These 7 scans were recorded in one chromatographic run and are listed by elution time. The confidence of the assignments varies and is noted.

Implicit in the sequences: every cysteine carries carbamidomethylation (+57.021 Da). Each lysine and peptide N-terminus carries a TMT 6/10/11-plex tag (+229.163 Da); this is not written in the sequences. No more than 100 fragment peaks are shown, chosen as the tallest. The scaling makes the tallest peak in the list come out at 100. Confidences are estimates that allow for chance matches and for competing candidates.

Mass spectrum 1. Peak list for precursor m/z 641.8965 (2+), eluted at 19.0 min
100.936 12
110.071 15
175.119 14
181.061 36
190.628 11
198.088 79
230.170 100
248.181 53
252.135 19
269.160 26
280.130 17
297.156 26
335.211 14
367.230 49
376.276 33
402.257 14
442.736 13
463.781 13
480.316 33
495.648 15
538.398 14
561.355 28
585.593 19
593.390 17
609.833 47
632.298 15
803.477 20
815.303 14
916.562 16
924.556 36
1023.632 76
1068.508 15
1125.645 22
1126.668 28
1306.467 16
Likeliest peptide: HIIENAK
Assignment confidence: favoured, 80%
Could also be: HLLENAK (outside chance, 15%)
Interpreted peaks for the first candidate:
imm. H 110.071
intact tag 230.170
b1 367.230
y1 376.276
b2 480.316
y3 561.355
b3 593.390
y5 803.477
y6 916.562

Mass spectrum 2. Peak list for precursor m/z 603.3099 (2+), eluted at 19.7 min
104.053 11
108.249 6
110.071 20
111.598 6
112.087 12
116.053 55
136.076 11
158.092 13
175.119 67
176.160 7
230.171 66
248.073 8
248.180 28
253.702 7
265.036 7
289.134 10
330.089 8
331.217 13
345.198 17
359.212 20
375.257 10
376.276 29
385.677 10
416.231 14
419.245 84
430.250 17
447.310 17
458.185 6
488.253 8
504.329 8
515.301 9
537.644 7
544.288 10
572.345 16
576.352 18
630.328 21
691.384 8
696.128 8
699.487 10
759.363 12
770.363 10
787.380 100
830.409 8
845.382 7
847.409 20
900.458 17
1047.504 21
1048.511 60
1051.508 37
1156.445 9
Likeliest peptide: EANQDLMR
Assignment confidence: favoured, 80%
Could also be: EANQDIMR (outside chance, 15%)
Interpreted peaks for the first candidate:
imm. M 104.053
imm. R-NH3 112.087
y1-NH3 158.092
y1 175.119
intact tag 230.171
y2-NH3 289.134
a1 331.217
b1 359.212
y3 419.245
b2 430.250
b3 544.288
b5-NH3 770.363
b5 787.380
y7 847.409
b6 900.458

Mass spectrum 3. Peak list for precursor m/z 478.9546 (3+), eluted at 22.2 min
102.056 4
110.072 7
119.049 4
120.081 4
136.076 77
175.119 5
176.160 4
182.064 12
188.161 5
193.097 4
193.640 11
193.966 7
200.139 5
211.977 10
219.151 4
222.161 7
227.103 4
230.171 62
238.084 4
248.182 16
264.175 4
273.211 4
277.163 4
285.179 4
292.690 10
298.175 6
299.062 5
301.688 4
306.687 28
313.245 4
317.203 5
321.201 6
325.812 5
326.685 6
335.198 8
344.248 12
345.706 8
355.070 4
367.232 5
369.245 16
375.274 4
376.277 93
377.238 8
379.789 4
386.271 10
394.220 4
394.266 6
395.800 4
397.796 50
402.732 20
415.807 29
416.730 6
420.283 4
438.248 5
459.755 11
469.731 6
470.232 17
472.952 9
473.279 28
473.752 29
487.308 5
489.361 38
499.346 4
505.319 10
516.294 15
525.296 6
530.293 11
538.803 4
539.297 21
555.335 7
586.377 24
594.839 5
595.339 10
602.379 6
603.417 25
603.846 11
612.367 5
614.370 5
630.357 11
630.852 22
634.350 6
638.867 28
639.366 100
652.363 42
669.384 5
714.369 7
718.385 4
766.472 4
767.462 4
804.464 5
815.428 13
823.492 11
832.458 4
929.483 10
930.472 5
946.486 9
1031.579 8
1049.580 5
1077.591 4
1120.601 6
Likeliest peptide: RPEGYNLK
Assignment confidence: secure, 98%
Could also be: none found
Formula: C59[13C]8H109N15[15N]2O17
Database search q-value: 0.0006
Interpreted peaks:
imm. E 102.056
imm. Y 136.076
b1++ 193.640
internal PE 227.103
intact tag 230.171
b3-NH3++ 298.175
b3++ 306.687
b4-NH3++ 326.685
b4++ 335.198
y1 376.277
b1 386.271
b5++ 416.730
p-H2O+++ 472.952
p-NH3+++ 473.279
b6++ 473.752
y2 489.361
y7-H2O++ 516.294
y7++ 525.296
b7++ 530.293
y3-NH3 586.377
b3-NH3 595.339
b3 612.367
b4-NH3 652.363
b4 669.384
y4 766.472
b5-NH3 815.428
y5 823.492
b5 832.458
y7-H2O 1031.579
y7 1049.580

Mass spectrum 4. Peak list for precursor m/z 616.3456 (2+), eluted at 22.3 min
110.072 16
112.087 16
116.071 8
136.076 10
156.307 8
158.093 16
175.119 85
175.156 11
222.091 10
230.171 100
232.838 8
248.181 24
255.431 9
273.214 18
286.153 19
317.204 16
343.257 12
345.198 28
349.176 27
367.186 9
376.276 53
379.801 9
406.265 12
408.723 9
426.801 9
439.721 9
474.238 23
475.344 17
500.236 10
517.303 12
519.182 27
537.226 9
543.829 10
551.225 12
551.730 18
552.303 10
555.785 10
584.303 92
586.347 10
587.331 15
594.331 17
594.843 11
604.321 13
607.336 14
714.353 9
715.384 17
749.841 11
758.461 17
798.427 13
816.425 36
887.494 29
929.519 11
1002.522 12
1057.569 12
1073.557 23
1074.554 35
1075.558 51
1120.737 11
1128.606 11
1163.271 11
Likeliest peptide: DEIQTIQR
Assignment confidence: secure, 99%
Could also be: none found
Formula: C49[13C]4H91N14[15N]O18
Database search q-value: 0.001
Protein's organism: Mus musculus
Interpreted peaks:
imm. R-NH3 112.087
y1-NH3 158.093
y1 175.119
intact tag 230.171
y2-NH3 286.153
a1 317.204
b1 345.198
b2 474.238
y4 517.303
b3 587.331
p-H2O++ 607.336
b4 715.384
y6 758.461
b5-H2O 798.427
b5 816.425
y7 887.494
b6 929.519
b7 1057.569

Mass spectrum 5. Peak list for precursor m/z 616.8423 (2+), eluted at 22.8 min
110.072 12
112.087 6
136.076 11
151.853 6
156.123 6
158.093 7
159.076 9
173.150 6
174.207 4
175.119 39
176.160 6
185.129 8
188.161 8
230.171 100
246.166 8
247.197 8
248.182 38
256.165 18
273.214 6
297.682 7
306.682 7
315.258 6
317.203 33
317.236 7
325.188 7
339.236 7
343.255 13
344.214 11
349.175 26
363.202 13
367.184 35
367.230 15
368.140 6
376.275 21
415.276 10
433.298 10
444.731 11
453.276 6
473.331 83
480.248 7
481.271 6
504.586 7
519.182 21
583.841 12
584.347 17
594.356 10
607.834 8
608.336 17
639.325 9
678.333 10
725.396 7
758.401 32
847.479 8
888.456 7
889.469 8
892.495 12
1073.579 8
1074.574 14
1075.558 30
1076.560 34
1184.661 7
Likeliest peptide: NHLMYAVR
Assignment confidence: secure, 99%
Could also be: none found
Formula: C52[13C]4H90N15[15N]O13S
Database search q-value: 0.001
Protein's organism: Mus musculus
Interpreted peaks:
imm. H 110.072
imm. R-NH3 112.087
imm. Y 136.076
y1-NH3 158.093
y1 175.119
intact tag 230.171
b1 344.214
b4++ 363.202
b5++ 444.731
a2 453.276
b6++ 480.248
b2 481.271
b3 594.356
p-H2O++ 607.834
p-NH3++ 608.336
y5 639.325
b4 725.396
b5 888.456
y7 889.469

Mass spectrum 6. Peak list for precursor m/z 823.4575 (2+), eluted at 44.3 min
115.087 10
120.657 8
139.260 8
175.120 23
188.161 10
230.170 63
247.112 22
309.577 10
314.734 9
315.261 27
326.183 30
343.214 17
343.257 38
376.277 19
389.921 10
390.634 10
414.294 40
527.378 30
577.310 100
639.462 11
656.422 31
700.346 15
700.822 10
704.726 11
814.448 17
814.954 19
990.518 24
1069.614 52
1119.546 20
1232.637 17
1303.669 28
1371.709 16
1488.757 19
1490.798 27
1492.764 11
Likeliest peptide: LAIEGLQDSFPAR
Assignment confidence: secure, 99%
Could also be: none found
Formula: C71[13C]4H121N18[15N]O22
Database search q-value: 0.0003
Interpreted peaks:
y1 175.120
intact tag 230.170
a1 315.261
y3-NH3 326.183
y3 343.214
b1 343.257
b2 414.294
b3 527.378
y5 577.310
b4 656.422
p-NH3++ 814.954
b8 1069.614
y10 1119.546
y11 1232.637
y12 1303.669

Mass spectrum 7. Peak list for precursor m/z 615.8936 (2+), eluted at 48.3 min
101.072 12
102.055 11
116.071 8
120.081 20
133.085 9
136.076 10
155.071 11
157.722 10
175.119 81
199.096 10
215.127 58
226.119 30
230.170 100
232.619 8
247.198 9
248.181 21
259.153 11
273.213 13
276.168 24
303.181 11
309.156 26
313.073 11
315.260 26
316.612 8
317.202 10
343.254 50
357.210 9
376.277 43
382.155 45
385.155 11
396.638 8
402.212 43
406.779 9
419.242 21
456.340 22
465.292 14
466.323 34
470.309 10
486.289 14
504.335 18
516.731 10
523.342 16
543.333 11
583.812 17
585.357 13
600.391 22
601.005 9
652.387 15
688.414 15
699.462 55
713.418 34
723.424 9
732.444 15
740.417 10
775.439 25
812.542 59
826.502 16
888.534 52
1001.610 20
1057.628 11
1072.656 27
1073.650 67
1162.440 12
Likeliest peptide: LLSGVLPFR
Assignment confidence: secure, 99%
Could also be: none found
Formula: C56[13C]4H100N13[15N]O13
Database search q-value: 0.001
Protein's organism: Mus musculus
Interpreted peaks:
imm. F 120.081
y1 175.119
intact tag 230.170
a1 315.260
b1 343.254
y3-NH3 402.212
y3 419.242
b2 456.340
b4 600.391
y6 688.414
b5 699.462
y7 775.439
b6 812.542
y8 888.534

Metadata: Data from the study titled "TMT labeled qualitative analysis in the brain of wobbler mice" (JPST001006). The sample was sourced from Mus musculus. The study compares brain proteomes of wobbler mice, a model of amyotrophic lateral sclerosis (ALS), with wild-type littermates. Samples were TMT-labelled, pooled and fractionated at high pH; each run is one fraction of the pooled mixture. Brain proteins digested, TMT-labelled, pooled, high-pH reversed-phase fractionated; LC-MS/MS on Q Exactive. The proteins underwent trypsin digestion. Recorded on Q Exactive.